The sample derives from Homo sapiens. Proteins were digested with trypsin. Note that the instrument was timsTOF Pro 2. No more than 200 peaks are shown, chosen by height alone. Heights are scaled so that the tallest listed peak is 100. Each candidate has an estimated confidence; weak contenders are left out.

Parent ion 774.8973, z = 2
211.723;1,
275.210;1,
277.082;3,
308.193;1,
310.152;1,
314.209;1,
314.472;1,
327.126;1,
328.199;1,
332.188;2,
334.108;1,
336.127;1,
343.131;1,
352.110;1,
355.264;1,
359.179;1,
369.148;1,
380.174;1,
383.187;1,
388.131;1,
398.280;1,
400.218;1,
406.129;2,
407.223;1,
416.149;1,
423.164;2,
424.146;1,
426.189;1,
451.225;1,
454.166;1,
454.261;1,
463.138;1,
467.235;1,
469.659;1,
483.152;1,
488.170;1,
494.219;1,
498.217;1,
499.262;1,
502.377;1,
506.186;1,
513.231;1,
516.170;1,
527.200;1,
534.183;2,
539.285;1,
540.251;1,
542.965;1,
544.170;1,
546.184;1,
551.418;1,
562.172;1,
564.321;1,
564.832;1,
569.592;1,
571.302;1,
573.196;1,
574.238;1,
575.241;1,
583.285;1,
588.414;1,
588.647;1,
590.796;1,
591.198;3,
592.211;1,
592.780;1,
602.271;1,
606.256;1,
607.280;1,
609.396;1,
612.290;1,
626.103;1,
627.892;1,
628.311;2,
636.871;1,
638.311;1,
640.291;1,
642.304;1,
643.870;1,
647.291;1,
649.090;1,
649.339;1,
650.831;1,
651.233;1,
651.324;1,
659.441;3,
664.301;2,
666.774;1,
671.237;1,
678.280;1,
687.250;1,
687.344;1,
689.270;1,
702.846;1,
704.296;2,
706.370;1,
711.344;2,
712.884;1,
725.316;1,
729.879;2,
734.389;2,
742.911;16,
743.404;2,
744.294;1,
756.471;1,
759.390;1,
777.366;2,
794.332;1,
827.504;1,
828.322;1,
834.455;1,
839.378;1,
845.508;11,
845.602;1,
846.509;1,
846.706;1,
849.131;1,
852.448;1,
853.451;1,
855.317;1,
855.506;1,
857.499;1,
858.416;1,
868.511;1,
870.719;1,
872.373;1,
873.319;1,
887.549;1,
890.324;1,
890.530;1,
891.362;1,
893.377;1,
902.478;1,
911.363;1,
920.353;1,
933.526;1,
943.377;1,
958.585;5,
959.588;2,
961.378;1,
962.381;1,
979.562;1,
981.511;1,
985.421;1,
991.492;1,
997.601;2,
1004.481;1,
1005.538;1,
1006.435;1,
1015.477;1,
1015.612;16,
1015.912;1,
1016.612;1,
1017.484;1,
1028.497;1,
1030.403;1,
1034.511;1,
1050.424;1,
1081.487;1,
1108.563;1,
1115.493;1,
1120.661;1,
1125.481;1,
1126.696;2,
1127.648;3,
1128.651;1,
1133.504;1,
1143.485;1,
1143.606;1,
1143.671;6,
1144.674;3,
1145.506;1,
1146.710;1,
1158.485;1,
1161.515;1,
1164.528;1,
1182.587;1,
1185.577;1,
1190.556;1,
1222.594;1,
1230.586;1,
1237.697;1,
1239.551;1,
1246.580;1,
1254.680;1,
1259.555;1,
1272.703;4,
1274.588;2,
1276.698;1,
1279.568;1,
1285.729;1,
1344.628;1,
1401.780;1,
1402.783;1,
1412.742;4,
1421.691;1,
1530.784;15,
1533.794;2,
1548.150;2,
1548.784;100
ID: M(+15.99)EEQGLADASLLKK (confidence 99%)
Formula: C65H113N17O24S
Share of listed intensity explained: 56%
Bond coverage: 10 of 13
Protein match: Ataxin-10 (ATXN10, Q9UBB4)
Residues: 439-452
Taxon: Homo sapiens
Annotated peaks: 275.210 y2, 588.414 y5, 659.441 y6, 845.508 y8, 958.585 y9, 1015.612 y10, 1143.671 y11, 1272.703 y12, 636.871 y12++, 1401.780 y13, 277.082 b2, 406.129 b3, 534.183 b4, 591.198 b5, 704.296 b6, 961.378 b9, 1161.515 b11, 1274.588 b12, 756.471 y7-H2O, 827.504 y8-H2O, 997.601 y10-H2O, 1254.680 y12-H2O, 516.170 b4-H2O, 573.196 b5-H2O, 640.291 b6-CH4SO, 687.250 b6-NH3, 873.319 b8-NH3, 943.377 b9-H2O, 1030.403 b10-H2O, 1143.485 b11-H2O, 506.186 a4, 1133.504 a11, 1548.784 precursor, 314.209 internal-SLL, 846.509 y8 13C, 959.588 y9 13C, 962.381 b9 13C, 1016.612 y10 13C, 1144.674 y11 13C, 1402.783 y13 13C